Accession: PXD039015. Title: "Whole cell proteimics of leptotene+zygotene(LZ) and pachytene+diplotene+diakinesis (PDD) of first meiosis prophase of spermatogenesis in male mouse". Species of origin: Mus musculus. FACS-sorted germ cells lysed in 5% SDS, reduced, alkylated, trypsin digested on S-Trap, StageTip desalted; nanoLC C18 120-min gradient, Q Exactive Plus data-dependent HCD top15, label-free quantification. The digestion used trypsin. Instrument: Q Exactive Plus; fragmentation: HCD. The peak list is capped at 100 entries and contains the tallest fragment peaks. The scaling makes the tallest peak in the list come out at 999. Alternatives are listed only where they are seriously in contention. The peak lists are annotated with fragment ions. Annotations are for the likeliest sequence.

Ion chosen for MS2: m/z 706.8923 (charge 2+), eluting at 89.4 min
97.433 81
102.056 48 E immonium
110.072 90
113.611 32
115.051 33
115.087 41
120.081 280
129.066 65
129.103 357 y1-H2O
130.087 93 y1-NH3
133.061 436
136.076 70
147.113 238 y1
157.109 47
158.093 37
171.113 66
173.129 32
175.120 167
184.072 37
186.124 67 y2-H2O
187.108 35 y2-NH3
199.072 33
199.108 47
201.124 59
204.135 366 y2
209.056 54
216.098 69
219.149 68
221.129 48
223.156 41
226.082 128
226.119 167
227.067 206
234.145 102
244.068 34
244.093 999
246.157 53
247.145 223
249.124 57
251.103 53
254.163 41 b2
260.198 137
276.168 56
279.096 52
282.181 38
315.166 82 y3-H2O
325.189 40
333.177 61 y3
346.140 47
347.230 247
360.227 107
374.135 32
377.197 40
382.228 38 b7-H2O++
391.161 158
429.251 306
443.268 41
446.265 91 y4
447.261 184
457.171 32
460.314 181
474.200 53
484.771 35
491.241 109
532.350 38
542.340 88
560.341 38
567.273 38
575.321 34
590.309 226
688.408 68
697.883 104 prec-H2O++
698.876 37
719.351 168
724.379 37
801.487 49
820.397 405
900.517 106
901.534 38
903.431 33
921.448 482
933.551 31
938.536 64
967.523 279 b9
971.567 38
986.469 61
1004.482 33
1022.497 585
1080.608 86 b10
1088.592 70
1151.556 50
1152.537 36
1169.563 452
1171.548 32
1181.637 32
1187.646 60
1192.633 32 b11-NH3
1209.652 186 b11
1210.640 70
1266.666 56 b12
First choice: RPELLTAADLEGK
ID confidence: 0.90
Modifications: none | Elemental formula: C61H105N17O21 | Calculated mass: 1411.7671 Da | Error: +2.1 ppm | Matched intensity: 19% | Backbone bonds with an ion: 5 of 12 | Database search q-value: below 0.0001 | Protein: Protein arginine N-methyltransferase 7 (Prmt7, Q922X9) | Protein positions: 458-470 | Species: Mus musculus | Neutral mass: 1411.770 Da | Order not shown by the fragments: R1-P2, E3-D9